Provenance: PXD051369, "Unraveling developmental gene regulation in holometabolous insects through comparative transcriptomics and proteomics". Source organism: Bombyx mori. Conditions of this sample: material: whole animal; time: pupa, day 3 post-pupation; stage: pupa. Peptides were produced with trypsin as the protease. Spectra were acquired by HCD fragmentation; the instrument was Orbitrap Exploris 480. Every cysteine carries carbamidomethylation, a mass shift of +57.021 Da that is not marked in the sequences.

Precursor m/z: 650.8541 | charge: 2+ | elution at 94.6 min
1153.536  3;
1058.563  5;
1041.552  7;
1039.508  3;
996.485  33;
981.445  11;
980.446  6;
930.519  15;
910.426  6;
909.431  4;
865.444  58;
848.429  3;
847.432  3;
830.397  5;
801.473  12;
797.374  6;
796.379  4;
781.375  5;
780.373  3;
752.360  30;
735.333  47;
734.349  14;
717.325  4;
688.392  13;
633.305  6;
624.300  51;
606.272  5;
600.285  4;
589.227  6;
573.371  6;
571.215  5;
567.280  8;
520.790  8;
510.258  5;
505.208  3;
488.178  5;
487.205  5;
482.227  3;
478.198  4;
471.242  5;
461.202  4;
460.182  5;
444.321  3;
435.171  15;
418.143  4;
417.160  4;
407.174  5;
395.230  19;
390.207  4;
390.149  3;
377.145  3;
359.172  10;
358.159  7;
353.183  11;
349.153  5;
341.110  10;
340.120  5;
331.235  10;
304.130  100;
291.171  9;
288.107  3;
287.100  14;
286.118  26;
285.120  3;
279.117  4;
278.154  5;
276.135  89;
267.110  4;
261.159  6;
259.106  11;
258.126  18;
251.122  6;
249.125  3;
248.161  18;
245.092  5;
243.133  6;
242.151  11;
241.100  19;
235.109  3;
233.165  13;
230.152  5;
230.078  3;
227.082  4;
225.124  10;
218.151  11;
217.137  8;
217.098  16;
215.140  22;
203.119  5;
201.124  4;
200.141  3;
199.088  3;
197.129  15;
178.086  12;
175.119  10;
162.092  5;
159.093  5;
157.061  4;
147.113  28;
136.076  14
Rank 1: ELQELDEILAK
Confidence: confident
Modifications: none | Calculated mass: 1299.6922 Da | Error: +1.1 ppm | Matched intensity: 15% | Cleavages seen: 8 of 10 | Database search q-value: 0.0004 | Source protein: Laminin subunit gamma-1 (A0A8R2ALQ3) | Location: 1051-1061 | Species: Bombyx mori | Residues the ladder does not order: E1-L2, D6-E7
Marked peaks: y1+ at 147.113, a2+ at 215.140, y8+ at 930.519, y6+ at 688.392, y7+ at 801.473, y2+ at 218.151, b3-H2O+ at 353.183, b2-H2O+ at 225.124, y3+ at 331.235, y9-H2O++ at 520.790, y9-NH3+ at 1041.552, b2+ at 243.133, y9+ at 1058.563, y2-NH3+ at 201.124, b4-H2O+ at 482.227, y2-H2O+ at 200.141, y4+ at 444.321